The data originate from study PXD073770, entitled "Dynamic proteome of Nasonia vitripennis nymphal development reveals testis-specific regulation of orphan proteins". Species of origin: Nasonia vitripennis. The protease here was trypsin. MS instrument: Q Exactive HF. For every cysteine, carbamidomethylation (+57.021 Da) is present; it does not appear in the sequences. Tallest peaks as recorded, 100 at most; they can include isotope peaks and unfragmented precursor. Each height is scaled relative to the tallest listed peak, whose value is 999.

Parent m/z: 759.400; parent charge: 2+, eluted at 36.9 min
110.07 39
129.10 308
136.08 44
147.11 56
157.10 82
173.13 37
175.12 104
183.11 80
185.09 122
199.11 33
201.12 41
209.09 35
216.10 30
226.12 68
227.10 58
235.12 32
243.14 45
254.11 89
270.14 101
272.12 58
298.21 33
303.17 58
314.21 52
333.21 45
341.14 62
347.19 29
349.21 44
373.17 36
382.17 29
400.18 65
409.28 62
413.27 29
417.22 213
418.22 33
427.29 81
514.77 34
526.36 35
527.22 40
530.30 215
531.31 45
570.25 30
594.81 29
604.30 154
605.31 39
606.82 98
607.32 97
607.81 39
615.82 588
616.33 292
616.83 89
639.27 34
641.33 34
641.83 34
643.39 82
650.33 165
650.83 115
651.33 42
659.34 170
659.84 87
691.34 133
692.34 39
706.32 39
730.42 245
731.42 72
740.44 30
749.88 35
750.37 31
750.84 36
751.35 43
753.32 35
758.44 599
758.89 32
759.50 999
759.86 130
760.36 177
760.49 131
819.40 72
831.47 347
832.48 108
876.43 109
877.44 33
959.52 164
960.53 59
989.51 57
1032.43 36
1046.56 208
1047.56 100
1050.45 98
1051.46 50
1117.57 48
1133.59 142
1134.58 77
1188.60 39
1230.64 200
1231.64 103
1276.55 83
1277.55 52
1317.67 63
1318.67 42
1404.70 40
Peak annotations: {"157.10": "int. SP-CO", "173.13": "a_2", "175.12": "y_1", "183.11": "b_2-H2O", "185.09": "int. SP", "201.12": "b_2", "216.10": "int. SQ", "254.11": "int. SSP-H2O", "270.14": "b_3-H2O", "272.12": "int. SSP", "314.21": "int. SII", "400.18": "int. PSSQ", "417.22": "y_3", "418.22": "y_3 M+1", "514.77": "y_9-H2O++", "530.30": "y_4", "531.31": "y_4 M+1", "606.82": "y_11-H2O++", "607.32": "y_11-H2O++ M+1", "607.81": "y_11-H2O++ M+2", "615.82": "y_11++", "616.33": "y_11++ M+1", "616.83": "y_11++ M+2", "643.39": "y_5", "650.33": "y_12-H2O++", "650.83": "y_12-H2O++ M+1", "651.33": "y_12-H2O++ M+2", "659.34": "y_12++", "659.84": "y_12++ M+1", "730.42": "y_6", "731.42": "y_6 M+1", "831.47": "y_7", "832.48": "y_7 M+1", "959.52": "y_8", "960.53": "y_8 M+1", "1046.56": "y_9", "1047.56": "y_9 M+1", "1133.59": "y_10", "1134.58": "y_10 M+1", "1230.64": "y_11", "1231.64": "y_11 M+1", "1317.67": "y_12", "1318.67": "y_12 M+1", "1404.70": "y_13"}
Best match: ISSPSSQTSIINQR
Match probability: 99%
Chemical formula: C62H108N20O24 | Cleavages seen: 12 of 13 | Organism: Nasonia vitripennis | Neutral mass: 1516.785 Da | Order taken from the database: N12-Q13